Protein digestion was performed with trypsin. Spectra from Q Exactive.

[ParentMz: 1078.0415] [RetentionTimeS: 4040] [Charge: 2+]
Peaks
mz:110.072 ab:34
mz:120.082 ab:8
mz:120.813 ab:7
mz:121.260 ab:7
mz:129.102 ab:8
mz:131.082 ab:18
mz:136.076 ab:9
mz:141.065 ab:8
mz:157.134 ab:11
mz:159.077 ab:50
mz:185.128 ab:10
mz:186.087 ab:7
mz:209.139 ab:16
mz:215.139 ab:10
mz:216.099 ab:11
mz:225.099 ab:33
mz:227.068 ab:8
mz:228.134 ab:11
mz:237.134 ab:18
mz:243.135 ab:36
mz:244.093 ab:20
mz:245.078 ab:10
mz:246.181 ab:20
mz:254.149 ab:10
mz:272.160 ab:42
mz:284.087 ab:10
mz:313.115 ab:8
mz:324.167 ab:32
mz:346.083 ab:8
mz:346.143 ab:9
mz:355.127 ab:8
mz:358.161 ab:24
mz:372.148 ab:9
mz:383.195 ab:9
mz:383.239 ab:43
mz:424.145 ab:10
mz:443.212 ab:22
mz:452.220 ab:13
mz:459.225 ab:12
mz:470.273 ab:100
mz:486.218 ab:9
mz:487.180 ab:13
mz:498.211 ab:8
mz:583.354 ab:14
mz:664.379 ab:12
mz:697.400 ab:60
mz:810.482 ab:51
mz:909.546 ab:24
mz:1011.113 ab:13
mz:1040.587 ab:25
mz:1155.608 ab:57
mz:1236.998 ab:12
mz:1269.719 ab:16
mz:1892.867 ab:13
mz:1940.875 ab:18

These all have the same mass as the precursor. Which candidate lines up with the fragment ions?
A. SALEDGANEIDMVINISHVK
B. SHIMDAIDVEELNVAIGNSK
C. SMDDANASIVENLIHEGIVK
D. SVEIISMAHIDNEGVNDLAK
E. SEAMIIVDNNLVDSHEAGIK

Answer: A
Matched b and y ions: 11 for A, 1 for B, 1 for C, 0 for D and 0 for E.

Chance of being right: 0.99
Peak labels: {"y4": 470.273, "y6": 697.400, "y10": 1155.608, "y7": 810.482, "b2": 159.077, "y3": 383.239, "b3": 272.160, "internal-LE": 243.135, "immonium H": 110.072, "internal-SH": 225.099, "internal-SHV": 324.167, "y9": 1040.587, "internal-LED": 358.161, "y8": 909.546, "internal-NE": 244.093, "y2": 246.181, "a2": 131.082, "internal-HV": 237.134, "internal-HV-CO": 209.139, "y5": 583.354, "b18-NH3": 1892.867, "internal-IDMV": 459.225, "internal-NE-CO": 216.099, "internal-AL-CO": 157.134, "internal-IN": 228.134, "internal-ED": 245.078, "internal-AL": 185.128, "internal-LE-CO": 215.139, "b3-H2O": 254.149, "b4-H2O": 383.195, "internal-GANE": 372.148, "internal-DMV": 346.143, "y1-H2O": 129.102, "internal-ED-H2O": 227.068, "b5-H2O": 498.211, "b2-H2O": 141.065, "internal-AN": 186.087}